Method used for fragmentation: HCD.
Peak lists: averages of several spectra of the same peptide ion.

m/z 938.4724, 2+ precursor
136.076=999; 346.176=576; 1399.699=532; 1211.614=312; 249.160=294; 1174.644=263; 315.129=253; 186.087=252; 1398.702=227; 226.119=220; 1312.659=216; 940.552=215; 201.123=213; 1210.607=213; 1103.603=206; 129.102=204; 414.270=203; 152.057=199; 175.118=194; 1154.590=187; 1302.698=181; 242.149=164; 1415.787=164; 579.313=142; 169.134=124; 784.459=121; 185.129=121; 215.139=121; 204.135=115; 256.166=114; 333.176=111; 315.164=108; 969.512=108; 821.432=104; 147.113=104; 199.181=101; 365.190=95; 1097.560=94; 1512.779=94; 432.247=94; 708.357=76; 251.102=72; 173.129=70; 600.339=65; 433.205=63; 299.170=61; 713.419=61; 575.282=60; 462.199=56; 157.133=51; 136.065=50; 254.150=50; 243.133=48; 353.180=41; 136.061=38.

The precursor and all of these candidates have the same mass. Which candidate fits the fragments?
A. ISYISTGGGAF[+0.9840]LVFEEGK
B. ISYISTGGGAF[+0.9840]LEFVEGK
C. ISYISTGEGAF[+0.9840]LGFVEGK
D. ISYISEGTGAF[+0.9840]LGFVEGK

It is B, ISYISTGGGAF[+0.9840]LEFVEGK. b and y ions that find a matching peak: 13 for A, 15 for B, 11 for C and 9 for D.

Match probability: 99%
Fragment ions: 147.113 y1, 204.135 y2, 333.176 y3, 432.247 y4, 579.313 y5, 708.357 y6, 821.432 y7, 969.512 y8, 1097.560 y10, 1154.590 y11, 1211.614 y12, 1312.659 y13, 1399.699 y14, 1512.779 y15, 201.123 b2, 129.102 y1-H2O, 315.164 y3-H2O, 346.176 b3-H2O, 173.129 a2, 186.087 int(GGA), 215.139 int(LE-CO), 243.133 int(LE), 251.102 int(SY), 433.205 int(FVEG), 136.076 immonium Y